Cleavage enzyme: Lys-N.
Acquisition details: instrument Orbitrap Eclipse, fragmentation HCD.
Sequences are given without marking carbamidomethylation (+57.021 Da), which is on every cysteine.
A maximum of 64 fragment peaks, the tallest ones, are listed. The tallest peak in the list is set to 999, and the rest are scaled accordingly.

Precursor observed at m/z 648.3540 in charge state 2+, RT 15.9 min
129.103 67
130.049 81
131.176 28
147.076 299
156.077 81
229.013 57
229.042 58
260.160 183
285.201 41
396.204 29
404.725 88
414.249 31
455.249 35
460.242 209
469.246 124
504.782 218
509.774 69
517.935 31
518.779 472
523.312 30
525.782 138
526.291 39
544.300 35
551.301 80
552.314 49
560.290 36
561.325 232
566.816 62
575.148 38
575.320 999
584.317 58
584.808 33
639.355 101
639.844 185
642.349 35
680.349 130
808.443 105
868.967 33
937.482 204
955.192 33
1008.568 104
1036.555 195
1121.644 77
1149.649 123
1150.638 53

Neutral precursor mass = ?
The value is 1294.693 Da, the product of (m/z − 1.00728) and 2.

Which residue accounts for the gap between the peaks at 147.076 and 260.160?
The step is 113.084; leucine or isoleucine (L/I) has residue mass 113.084 and matches it.

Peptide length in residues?
A total of 10 residues.

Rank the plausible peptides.
1. KREHEKEVLQ - 0.99

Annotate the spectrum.
y1-NH3 at 130.049; y1 at 147.076; y2 at 260.160; b2 at 285.201; b6++ at 404.725; b3 at 414.249; b7-H2O++ at 460.242; b7++ at 469.246; b8-H2O++ at 509.774; b8++ at 518.779; a4 at 523.312; b4 at 551.301; b9-NH3++ at 566.816; b9++ at 575.320; y9++ at 584.317; precursor-H2O++ at 639.355; precursor-NH3++ at 639.844; b5 at 680.349; b6 at 808.443; b7 at 937.482; b8 at 1036.555; a9 at 1121.644; b9 at 1149.649